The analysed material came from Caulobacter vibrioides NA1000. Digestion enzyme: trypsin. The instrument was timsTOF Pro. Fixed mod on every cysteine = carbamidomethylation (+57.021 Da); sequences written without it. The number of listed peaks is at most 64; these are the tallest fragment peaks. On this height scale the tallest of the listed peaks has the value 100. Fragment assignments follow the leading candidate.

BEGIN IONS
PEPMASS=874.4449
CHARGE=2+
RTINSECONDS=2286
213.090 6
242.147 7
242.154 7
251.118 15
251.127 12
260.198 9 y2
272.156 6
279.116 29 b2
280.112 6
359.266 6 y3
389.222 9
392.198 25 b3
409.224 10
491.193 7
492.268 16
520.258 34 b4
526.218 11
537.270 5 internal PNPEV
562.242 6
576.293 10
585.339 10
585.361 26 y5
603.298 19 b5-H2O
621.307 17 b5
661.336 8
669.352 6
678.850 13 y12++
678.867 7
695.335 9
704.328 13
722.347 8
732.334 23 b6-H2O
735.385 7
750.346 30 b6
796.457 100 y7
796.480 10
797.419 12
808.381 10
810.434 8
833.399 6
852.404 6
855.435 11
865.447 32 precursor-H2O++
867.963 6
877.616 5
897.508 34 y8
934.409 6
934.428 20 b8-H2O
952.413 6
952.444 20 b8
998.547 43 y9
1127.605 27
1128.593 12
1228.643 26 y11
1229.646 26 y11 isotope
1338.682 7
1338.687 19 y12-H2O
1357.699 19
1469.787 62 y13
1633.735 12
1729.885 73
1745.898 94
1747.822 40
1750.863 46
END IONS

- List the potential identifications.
  MFIQTETTPNPEVLK
Confidence: secure

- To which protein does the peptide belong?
  Mitochondrial-type Fe-S cluster assembly protein NFU (CCNA_00060, A0A0H3C5V1), residues 1 to 15.

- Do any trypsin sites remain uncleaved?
  No, none.

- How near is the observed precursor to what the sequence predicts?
  Calculation gives m/z 874.4504, hence an error of -6.3 ppm.

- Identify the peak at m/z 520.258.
  The ion at m/z 520.258 is b4, corresponding to the first 4 residues (MFIQ), charge 1+.